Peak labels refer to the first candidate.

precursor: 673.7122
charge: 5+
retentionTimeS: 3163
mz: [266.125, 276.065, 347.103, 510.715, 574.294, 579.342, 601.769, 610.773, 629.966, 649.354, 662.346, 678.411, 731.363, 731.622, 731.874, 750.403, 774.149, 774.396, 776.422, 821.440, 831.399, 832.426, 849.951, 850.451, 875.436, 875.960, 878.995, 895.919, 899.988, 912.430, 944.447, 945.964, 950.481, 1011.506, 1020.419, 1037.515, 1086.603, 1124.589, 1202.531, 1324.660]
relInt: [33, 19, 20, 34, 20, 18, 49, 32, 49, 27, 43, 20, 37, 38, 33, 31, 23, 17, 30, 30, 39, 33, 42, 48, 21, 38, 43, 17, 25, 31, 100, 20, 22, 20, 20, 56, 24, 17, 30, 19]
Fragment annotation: 649.354 y6, 750.403 y7, 821.440 y8, 950.481 y9, 1037.515 y10, 1324.660 y13, 831.399 y16++, 895.919 y17++, 944.447 y18++, 629.966 y18+++, 1020.419 b8, 510.715 b8++, 610.773 b10++, 1202.531 b10-H2O, 601.769 b10-H2O++
Rank 1: EHEHVVEC(+57.02)ISWAPESSYSSISEATGSETKK [good]
Mods: carbamidomethylation on C8 | Molecular formula: C143H218N38O54S | Monoisotopic mass: 3363.5201 Da | Mass error: +1.3 ppm | Explained intensity: 44% | Cleavages seen: 11 of 29

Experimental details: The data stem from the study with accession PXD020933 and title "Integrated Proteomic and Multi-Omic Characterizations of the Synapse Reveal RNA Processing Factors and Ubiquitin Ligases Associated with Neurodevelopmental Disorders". The study's record names Homo sapiens and Mus musculus. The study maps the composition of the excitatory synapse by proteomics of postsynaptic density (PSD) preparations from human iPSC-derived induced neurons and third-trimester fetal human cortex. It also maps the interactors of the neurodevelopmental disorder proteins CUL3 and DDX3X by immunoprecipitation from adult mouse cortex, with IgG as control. Sample details: strain: hiPSC-derived induced neurons; material: induced neurons; time: 3 weeks; extract: postsynaptic density fraction. The digestion used trypsin. Instrument: Q Exactive; fragmentation: HCD.